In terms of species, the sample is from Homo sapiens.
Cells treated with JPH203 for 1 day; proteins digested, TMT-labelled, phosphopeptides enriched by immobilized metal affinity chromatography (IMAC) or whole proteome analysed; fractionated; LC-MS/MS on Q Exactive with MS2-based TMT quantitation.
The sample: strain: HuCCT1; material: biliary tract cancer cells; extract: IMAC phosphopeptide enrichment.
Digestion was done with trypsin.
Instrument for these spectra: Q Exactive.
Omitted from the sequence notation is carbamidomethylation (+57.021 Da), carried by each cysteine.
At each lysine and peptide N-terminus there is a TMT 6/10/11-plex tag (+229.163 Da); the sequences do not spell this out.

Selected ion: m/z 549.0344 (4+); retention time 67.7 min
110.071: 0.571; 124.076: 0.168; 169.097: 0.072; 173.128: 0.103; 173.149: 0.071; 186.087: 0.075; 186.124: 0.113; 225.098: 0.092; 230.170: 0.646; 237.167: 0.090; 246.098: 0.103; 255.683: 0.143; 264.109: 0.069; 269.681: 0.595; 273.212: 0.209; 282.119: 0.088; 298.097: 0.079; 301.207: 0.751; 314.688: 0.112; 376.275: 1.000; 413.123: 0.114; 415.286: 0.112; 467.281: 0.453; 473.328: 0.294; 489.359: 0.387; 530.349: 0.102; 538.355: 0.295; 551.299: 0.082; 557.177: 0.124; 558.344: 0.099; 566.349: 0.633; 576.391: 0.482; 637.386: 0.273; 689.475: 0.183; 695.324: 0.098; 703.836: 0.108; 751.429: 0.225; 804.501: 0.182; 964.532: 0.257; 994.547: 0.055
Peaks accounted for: imm H (110.071), int AN (186.087), int SH (225.098), cleaved tag (230.170), int GSH-H2O (264.109), a1 (273.212), int GSH (282.119), int HC (298.097), b1 (301.207), y1 (376.275), int HCD (413.123), b3-H3PO4 (467.281), y2 (489.359), y7++ (551.299), b4-H3PO4 (566.349), y3 (576.391), b5-H3PO4 (637.386), y4 (689.475), b12-H3PO4++ (703.836), b6-H3PO4 (751.429), y5 (804.501), y6 (964.532), b9-H3PO4 (994.547)
Proposed peptides:
1. APS[Phospho]VANVGSHCDLSLK (99%)
Mods: phosphorylation on S3
Error: +0.8 ppm
Matched intensity: 72%
Cleavages seen: 8 of 15
Species: Homo sapiens
Neutral mass: 2192.108 Da